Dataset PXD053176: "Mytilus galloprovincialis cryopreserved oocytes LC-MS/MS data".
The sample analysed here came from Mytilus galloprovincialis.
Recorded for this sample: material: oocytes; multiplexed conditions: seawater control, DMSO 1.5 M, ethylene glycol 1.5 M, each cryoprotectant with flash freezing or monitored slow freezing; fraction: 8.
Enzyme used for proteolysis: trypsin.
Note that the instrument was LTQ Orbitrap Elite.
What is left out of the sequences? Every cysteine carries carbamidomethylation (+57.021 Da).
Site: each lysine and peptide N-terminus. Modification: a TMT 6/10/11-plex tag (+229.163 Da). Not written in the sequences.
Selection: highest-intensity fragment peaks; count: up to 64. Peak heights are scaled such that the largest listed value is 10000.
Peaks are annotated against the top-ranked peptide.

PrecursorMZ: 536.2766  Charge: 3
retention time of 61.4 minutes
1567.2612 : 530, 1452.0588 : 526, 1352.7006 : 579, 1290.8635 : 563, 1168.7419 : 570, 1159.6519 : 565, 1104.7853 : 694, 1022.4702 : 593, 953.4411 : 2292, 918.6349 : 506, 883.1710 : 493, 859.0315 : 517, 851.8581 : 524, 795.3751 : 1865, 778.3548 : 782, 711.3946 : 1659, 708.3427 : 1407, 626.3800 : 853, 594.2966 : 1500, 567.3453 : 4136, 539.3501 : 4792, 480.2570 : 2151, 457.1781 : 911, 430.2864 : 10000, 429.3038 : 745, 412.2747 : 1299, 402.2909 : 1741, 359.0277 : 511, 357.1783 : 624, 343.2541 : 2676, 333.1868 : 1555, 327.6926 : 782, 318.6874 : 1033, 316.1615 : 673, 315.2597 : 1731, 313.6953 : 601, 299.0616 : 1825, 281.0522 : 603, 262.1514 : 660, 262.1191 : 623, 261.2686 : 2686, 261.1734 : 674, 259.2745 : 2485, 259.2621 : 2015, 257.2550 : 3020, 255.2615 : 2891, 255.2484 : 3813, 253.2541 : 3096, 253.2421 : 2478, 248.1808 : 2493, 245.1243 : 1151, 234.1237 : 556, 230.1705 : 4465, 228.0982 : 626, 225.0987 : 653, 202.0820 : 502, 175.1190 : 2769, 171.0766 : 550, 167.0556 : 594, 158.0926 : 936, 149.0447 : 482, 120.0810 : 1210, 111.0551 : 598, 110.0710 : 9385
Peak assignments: y1 +R = 175.1190, y2 +S = 262.1514, y3 +A = 333.1868, y4 +F = 480.2570, y5 +N = 594.2966, y6 +N = 708.3427, y7 +S = 795.3751, y9 +GT = 953.4411, b1 +L = 343.2541, b2 +S = 430.2864, b3 +H = 567.3453, b4++ +S = 327.6926, b5 +G = 711.3946, y1-NH3 = 158.0926, y2-NH3 = 245.1243, y3-NH3 = 316.1615, y7-NH3 = 778.3548, y10-H2O = 1022.4702, b2-H2O = 412.2747, b4-H2O++ = 318.6874, a1 = 315.2597, a2 = 402.2909, a3 = 539.3501, internal SN = 202.0820, internal SH = 225.0987, internal NF-CO = 234.1237, internal NF = 262.1191, immonium H = 110.0710, immonium F = 120.0810, whole tag = 230.1705
Matches:
* LSHSGTSNNFASR (confidence 90%)
Modified residues: only the fixed ones
Molecular formula: C64[13C]4H108N21[15N]O23
Error: +1.1 ppm
Explained intensity: 61%
Backbone bonds with an ion: 12 of 12
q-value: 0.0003
Precursor neutral mass: 1605.808 Da
Residues the ladder does not order: none